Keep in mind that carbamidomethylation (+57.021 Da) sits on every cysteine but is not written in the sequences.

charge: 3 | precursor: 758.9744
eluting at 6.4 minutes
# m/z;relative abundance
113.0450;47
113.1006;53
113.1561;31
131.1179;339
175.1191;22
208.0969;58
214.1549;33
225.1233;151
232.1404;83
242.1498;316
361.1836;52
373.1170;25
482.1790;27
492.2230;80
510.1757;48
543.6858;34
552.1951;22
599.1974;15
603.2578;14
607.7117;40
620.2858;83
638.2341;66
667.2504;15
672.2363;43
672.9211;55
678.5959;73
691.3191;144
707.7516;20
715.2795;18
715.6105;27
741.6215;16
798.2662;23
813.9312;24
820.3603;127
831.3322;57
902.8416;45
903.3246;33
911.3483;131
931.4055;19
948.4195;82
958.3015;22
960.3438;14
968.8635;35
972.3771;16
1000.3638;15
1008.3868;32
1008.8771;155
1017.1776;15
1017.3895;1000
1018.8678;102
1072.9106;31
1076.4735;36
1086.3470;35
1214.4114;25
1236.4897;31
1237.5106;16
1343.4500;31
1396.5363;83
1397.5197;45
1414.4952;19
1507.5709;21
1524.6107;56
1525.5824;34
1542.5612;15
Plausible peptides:
* LQPDCHQCCQQEAQMEGR, probability 0.99
Chemical formula: C87H139N31O33S4; Theoretical neutral mass: 2273.9034 Da; Explained intensity: 70%; Observed mass: 2273.901 Da; Residues whose order the peaks leave open: L1-Q2
Fragment ions:
y1: 175.1191
y2: 232.1404
y3: 361.1836
y4: 492.2230
y5: 620.2858
y6: 691.3191
y7: 820.3603
y8: 948.4195
y9: 1076.4735
y11: 1396.5363
y12: 1524.6107
y13^2: 831.3322
y14^2: 911.3483
y15^2: 968.8635
y16^2: 1017.3895
y16^3: 678.5959
b2: 242.1498
y5-NH3: 603.2578
y12-NH3: 1507.5709
y14-NH3^2: 902.8416
y15-NH3^2: 960.3438
y16-H2O^2: 1008.3868
y16-NH3^2: 1008.8771
y17-NH3^2: 1072.9106
b2-NH3: 225.1233
a2: 214.1549
int. PDC: 373.1170
int. PDCH: 510.1757
int. PDCHQ: 638.2341
int. PDCHQC: 798.2662

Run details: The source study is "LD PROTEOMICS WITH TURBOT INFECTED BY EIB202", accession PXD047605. The analysed material came from Scophthalmus maximus. Sample details: material: liver lipid droplets; time: 48 hours post-injection; treatment: PBS injection (control). Enzyme: trypsin. These are HCD spectra acquired on Q Exactive HF.